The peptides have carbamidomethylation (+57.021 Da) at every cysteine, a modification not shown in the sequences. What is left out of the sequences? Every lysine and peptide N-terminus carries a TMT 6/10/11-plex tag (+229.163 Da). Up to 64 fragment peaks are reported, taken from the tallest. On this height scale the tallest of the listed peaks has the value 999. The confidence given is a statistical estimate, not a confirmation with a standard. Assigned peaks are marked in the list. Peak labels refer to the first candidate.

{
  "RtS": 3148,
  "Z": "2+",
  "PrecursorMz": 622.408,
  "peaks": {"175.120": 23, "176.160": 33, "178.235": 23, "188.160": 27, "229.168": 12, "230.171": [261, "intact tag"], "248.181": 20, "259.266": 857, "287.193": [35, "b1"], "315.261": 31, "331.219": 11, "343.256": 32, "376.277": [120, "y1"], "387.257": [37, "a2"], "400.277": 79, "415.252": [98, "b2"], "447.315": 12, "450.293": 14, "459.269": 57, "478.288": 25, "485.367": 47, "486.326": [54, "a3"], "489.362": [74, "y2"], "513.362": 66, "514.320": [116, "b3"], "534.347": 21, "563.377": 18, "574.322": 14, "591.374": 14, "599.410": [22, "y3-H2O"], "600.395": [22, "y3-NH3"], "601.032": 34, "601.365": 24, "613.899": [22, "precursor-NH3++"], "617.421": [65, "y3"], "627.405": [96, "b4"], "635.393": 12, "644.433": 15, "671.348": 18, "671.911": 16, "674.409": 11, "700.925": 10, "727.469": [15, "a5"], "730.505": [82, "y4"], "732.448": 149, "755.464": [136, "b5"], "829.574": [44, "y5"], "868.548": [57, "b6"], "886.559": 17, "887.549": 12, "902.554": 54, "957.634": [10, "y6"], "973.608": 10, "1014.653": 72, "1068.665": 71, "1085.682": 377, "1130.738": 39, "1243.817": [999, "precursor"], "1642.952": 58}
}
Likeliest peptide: GQVLQIK
Confidence: 50%
Next best: GQVLQLK, probability 50%
Precursor neutral mass: 1242.801 Da
Looks chimeric with: IGLPTSAK, 2+, precursor 622.90. Ions: b2 400.277, y2 447.315, b3 513.362, y3 534.347, y4 635.393, y5 732.448, y7 902.554

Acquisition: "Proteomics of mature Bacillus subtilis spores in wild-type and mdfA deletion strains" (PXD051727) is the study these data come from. This sample is of Bacillus subtilis PY79 origin. Conditions of this sample: strain: PY79; material: mature spores; extract: high pH reversed-phase peptide fraction; fraction: 7. The enzyme used for digestion was trypsin. The mass spectrometer was Orbitrap Fusion.